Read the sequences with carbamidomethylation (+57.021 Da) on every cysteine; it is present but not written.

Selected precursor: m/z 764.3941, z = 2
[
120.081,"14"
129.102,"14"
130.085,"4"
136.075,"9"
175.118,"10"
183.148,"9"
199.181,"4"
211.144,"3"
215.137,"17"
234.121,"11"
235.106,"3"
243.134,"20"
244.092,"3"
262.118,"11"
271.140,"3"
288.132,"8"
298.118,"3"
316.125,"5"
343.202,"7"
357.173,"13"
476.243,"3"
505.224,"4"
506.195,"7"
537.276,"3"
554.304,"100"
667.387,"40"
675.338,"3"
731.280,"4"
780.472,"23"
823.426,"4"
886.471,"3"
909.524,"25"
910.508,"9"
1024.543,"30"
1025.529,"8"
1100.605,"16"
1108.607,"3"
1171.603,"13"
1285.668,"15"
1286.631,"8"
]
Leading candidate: IENFDELIPNPAR
Chance of being right: 99%
Calculated mass: 1526.7729 Da
Mass error: +0.5 ppm
Share of listed intensity explained: 73%
Cleavages seen: 9 of 12
Species: Saccharomyces cerevisiae
Neutral mass: 1526.774 Da
Ion assignments:
[
120.081,"14" <imm F>
129.102,"14" <n/a>
130.085,"4" <n/a>
136.075,"9" <n/a>
175.118,"10" <y(1)>
183.148,"9" <IP-CO internal>
199.181,"4" <n/a>
211.144,"3" <IP internal>
215.137,"17" <a(2)>
234.121,"11" <n/a>
235.106,"3" <n/a>
243.134,"20" <b(2)>
244.092,"3" <EN internal>
262.118,"11" <NF internal>
271.140,"3" <n/a>
288.132,"8" <n/a>
298.118,"3" <n/a>
316.125,"5" <n/a>
343.202,"7" <y(3)>
357.173,"13" <b(3)>
476.243,"3" <n/a>
505.224,"4" <n/a>
506.195,"7" <n/a>
537.276,"3" <y(5)-NH3>
554.304,"100" <y(5)>
667.387,"40" <y(6)>
675.338,"3" <n/a>
731.280,"4" <b(6)-NH3>
780.472,"23" <y(7)>
823.426,"4" <n/a>
886.471,"3" <n/a>
909.524,"25" <y(8)>
910.508,"9" <n/a>
1024.543,"30" <y(9)>
1025.529,"8" <n/a>
1100.605,"16" <n/a>
1108.607,"3" <n/a>
1171.603,"13" <y(10)>
1285.668,"15" <y(11)>
1286.631,"8" <n/a>
]

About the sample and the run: Sample source (organism): Saccharomyces cerevisiae. Conditions of this sample: strain: S288c (ATCC 204508); material: tryptic digest of whole cells with spiked-in protein digests; spike-in mixture: sample 1. The digest was prepared with trypsin. Mass spectrometer: Q Exactive. Fragmentation method: HCD.